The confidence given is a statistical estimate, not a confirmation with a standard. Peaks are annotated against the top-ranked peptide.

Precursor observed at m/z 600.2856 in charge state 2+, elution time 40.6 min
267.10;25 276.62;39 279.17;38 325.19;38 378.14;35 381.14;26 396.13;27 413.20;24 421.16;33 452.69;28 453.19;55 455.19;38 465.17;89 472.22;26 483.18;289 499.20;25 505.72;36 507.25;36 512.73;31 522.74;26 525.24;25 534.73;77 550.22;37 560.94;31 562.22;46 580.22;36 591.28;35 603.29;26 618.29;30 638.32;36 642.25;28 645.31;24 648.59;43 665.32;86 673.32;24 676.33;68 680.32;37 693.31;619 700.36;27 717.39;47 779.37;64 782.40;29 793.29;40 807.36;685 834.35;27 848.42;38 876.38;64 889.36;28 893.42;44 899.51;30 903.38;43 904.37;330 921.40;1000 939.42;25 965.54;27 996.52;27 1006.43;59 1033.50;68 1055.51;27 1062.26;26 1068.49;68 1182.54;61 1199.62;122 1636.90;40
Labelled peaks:
267.10  b2
279.17  y2
325.19  internal PLN
378.14  b3-18
452.69  b8-17^2
455.19  a4
465.17  b4-18
483.18  b4
507.25  y4
534.73  b9^2
562.22  b5-18
580.22  b5
591.28  precursor-18^2
665.32  a6
693.31  b6
700.36  y6-17
717.39  y6
807.36  b7
903.38  b8-18
904.37  b8-17
921.40  b8
1068.49  b9
Peptide: HEESPLNNFL 0.99
Modified residues: none; Calculated mass: 1198.5619 Da; Precursor error: -4.3 ppm; Explained intensity: 70%; Bond coverage: 7 of 9; Organism: Homo sapiens; Observed mass: 1198.557 Da

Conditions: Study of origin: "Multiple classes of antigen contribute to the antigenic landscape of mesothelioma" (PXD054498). Derived from Homo sapiens. The analysis was done without digesting the sample with a protease. Spectra were acquired on Bruker Daltonics timsTOF series.